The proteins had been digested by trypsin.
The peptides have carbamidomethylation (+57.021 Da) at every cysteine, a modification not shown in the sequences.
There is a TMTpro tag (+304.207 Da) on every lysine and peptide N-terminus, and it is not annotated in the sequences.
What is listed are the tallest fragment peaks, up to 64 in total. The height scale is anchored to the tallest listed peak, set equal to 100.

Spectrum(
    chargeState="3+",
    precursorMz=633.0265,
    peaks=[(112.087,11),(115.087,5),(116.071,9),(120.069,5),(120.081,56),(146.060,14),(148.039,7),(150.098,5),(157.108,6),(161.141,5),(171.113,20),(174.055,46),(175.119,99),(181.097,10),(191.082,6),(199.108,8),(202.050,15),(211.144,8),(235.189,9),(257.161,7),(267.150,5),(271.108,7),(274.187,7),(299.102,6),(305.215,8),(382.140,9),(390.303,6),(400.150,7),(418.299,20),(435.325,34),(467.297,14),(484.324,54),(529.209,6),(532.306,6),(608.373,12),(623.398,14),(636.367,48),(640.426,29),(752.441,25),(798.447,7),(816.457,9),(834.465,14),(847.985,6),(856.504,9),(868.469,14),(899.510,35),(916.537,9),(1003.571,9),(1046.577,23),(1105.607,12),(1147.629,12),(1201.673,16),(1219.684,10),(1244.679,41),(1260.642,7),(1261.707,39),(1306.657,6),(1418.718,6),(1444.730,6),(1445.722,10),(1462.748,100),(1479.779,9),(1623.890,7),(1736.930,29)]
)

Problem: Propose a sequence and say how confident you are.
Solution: LW[+31.9898]PTFFERPLVR
ID confidence: very likely

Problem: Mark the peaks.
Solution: 1462.75 [y(11)-NH3], 175.12 [y(1)], 120.08 [imm. F], 484.32 [y(4)], 636.37 [b(2)], 1244.68 [y(10)-NH3], 1261.71 [y(10)], 899.51 [y(7)-NH3], 640.43 [y(5)], 752.44 [y(6)-NH3], 1046.58 [y(8)-NH3], 418.30 [b(1)], 171.11 [internal PT-CO], 623.40 [y(5)-NH3], 467.30 [y(4)-NH3], 834.47 [b(4)], 608.37 [a(2)], 1147.63 [y(9)-NH3], 112.09 [imm. R-NH3], 181.10 [internal PT-H2O], 916.54 [y(7)], 816.46 [b(4)-H2O], 1479.78 [y(11)], 199.11 [internal PT], 211.14 [internal PL], 305.22 [intact tag], 257.16 [y(2)-NH3], 274.19 [y(2)], 1623.89 [b(10)], 532.31 [y(8) 2+], 390.30 [a(1)], 157.11 [y(1)-H2O]

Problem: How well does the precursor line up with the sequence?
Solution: Calculated m/z 633.0267 implies an error of -0.3 ppm.

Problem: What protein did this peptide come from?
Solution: Aldo-keto reductase family 1 member B10 (AKR1B10, O60218), residues 79 to 90.

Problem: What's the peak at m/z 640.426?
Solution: Assignment for m/z 640.426: y(5), i.e. the last 5 residues (RPLVR), charge 1+.